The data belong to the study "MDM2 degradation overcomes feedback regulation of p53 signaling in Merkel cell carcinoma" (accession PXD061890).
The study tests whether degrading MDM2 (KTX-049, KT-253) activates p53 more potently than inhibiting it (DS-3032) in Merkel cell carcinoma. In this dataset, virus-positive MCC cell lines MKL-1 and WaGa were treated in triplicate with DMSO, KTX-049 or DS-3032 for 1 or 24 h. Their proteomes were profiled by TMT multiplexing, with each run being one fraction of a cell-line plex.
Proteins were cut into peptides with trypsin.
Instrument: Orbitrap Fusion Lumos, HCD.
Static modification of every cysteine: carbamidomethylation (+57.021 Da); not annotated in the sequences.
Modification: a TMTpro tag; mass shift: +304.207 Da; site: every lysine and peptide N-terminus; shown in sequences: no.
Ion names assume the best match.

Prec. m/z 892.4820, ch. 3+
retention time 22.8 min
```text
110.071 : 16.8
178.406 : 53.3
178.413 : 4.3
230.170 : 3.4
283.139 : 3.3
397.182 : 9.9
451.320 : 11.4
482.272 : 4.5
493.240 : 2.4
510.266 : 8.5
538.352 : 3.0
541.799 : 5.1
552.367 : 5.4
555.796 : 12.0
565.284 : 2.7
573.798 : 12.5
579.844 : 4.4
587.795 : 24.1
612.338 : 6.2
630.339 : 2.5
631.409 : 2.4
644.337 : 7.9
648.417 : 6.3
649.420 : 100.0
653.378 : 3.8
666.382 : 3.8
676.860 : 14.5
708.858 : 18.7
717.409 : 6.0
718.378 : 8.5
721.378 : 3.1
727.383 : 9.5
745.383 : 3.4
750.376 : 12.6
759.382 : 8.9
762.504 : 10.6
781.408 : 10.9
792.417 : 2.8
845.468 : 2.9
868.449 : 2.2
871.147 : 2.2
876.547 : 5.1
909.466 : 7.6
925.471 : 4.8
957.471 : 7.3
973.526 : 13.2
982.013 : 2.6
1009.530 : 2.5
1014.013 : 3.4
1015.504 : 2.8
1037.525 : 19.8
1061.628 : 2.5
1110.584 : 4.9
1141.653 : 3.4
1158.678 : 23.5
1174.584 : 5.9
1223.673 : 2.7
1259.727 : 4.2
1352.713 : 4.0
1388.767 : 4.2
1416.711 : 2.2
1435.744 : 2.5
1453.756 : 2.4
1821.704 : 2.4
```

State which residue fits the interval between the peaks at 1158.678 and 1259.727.
The gap equals 101.049 and corresponds to threonine (T), which has a residue mass of 101.048.

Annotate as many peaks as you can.
110.071 immonium H
283.139 internal PGQ
397.182 internal PGQN
451.320 y(1)
510.266 internal PGQNI
552.367 y(2)
579.844 y(8)^2
587.795 b(7)^2
631.409 y(3)-18
644.337 b(8)^2
649.420 y(3)
666.382 b(3)
708.858 b(9)^2
717.409 b(4)-64
750.376 b(10)-18^2
759.382 b(10)^2
762.504 y(4)
781.408 b(4)
845.468 b(5)-64
871.147 precursor-64^3
876.547 y(5)
909.466 b(5)
957.471 b(14)^2
973.526 b(6)-64
1009.530 a(6)
1014.013 b(15)^2
1037.525 b(6)
1061.628 y(7)
1110.584 b(7)-64
1141.653 y(8)-17
1158.678 y(8)
1174.584 b(7)
1223.673 b(8)-64
1259.727 y(9)
1352.713 b(9)-64
1388.767 y(10)
1416.711 b(9)
1453.756 b(10)-64

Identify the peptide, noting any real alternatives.
#1 M[Oxidation]TLDQQHIETPGQNIPTK | 99%